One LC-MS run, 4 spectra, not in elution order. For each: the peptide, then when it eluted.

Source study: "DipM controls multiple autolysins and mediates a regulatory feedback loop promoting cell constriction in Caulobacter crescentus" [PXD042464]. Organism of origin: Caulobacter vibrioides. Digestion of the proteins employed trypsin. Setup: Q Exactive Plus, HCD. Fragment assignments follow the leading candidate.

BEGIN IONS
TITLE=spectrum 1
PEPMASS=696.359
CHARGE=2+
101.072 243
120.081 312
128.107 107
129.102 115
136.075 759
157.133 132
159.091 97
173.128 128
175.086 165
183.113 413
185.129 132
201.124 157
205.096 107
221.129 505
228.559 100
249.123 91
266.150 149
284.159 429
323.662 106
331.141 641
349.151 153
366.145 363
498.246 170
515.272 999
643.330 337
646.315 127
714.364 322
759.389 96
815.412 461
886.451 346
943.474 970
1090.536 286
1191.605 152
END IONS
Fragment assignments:
- y1, 205.096
- y4, 515.272
- y5, 643.330
- y6, 714.364
- y7, 815.412
- y8, 886.451
- y9, 943.474
- y10, 1090.536
- b2, 201.124
- y4-NH3, 498.246
- b2-H2O, 183.113
- b3-H2O, 284.159
- a2, 173.128
- TF-CO internal, 221.129
- TF internal, 249.123
- Q immonium, 101.072
- F immonium, 120.081
- W immonium, 159.091
Leading candidate: VTTFGATAQPGRW
Probability correct: 99%
Retention time: 37.0 min

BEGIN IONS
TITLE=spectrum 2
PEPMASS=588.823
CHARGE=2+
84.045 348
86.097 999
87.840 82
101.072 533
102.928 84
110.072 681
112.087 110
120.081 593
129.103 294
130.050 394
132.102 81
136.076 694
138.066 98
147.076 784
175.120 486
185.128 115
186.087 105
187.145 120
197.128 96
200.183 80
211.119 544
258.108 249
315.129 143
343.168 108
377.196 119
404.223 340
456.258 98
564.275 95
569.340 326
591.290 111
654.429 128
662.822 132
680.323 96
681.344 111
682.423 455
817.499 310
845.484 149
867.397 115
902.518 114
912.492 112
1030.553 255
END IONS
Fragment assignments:
- y1, 147.076
- b3, 343.168
- b4, 456.258
- b5, 569.340
- b6, 682.423
- b7, 845.484
- b8, 902.518
- b9, 1030.553
- y1-NH3, 130.050
- y2-NH3, 258.108
- y3-NH3, 315.129
- b2-NH3, 211.119
- a6, 654.429
- GQ internal, 186.087
- Q-NH3 immonium, 84.045
- L/I immonium, 86.097
- Q immonium, 101.072
- R-NH3 immonium, 112.087
- Y immonium, 136.076
Leading candidate: RADILLYGQQ
Probability correct: 99%
Retention time: 35.0 min

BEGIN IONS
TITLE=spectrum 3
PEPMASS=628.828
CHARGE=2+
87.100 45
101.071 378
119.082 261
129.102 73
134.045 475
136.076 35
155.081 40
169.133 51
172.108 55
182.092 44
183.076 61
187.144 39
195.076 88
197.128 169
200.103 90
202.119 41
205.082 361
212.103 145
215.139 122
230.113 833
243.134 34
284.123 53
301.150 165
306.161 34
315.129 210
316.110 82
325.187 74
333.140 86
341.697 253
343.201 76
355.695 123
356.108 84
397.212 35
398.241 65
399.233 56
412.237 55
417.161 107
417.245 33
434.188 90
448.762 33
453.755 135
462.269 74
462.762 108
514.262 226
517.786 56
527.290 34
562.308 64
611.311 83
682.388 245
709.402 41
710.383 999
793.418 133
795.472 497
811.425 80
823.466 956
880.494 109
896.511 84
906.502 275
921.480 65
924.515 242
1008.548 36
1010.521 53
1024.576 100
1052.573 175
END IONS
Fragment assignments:
- y1, 134.045
- y2, 205.082
- y3, 333.140
- y4, 434.188
- b2, 243.134
- b3, 399.233
- b4, 514.262
- b5, 611.311
- b5^2+, 306.161
- b6, 710.383
- b6^2+, 355.695
- b7, 823.466
- b7^2+, 412.237
- b8, 924.515
- b8^2+, 462.762
- b9, 1052.573
- b10^2+, 562.308
- y3-H2O, 315.129
- y3-NH3, 316.110
- y4-NH3, 417.161
- b8-H2O, 906.502
- b8-H2O^2+, 453.755
- b9-H2O^2+, 517.786
- a2, 215.139
- a6, 682.388
- a7, 795.472
- a9, 1024.576
- PV-CO internal, 169.133
- QA-CO internal, 172.108
- PV internal, 197.128
- QA internal, 200.103
- TQ-CO internal, 202.119
- TQ-H2O internal, 212.103
- TQ internal, 230.113
- TQA internal, 301.150
- Q immonium, 101.071
Leading candidate: LERDPVITQAD
Probability correct: 99%
Retention time: 21.6 min

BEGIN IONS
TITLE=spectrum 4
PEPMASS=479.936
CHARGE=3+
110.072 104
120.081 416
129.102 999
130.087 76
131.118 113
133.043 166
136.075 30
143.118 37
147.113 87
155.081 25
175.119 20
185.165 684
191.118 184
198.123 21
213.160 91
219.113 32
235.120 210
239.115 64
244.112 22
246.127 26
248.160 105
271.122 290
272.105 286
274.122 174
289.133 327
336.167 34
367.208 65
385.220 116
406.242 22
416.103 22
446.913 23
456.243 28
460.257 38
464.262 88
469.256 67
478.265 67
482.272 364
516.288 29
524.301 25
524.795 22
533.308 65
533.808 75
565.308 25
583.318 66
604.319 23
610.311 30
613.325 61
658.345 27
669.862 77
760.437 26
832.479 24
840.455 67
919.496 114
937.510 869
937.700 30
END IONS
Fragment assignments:
- y1, 147.113
- y2, 248.160
- y3, 385.220
- y4, 482.272
- y5, 583.318
- y8, 840.455
- y9, 937.510
- y9^2+, 469.256
- y10^2+, 533.308
- y11^2+, 613.325
- y12^2+, 669.862
- y12^3+, 446.913
- b2, 213.160
- y1-H2O, 129.102
- y1-NH3, 130.087
- y3-H2O, 367.208
- y4-H2O, 464.262
- y5-H2O, 565.308
- y9-H2O, 919.496
- y9-H2O^2+, 460.257
- y10-H2O^2+, 524.301
- y10-NH3^2+, 524.795
- y11-H2O^2+, 604.319
- a2, 185.165
- PG internal, 155.081
- PH internal, 235.120
- HT internal, 239.115
- LC[+57.0215]-CO internal, 246.127
- LC[+57.0215] internal, 274.122
- C[+57.0215]K internal, 289.133
- TPH internal, 336.167
- PGSIT internal, 456.243
- H immonium, 110.072
- C(cam) immonium, 133.043
- y10^2+ isotope, 533.808
Leading candidate: VLC[+57.0215]KPGSITPHTK
Probability correct: 99%
Retention time: 15.4 min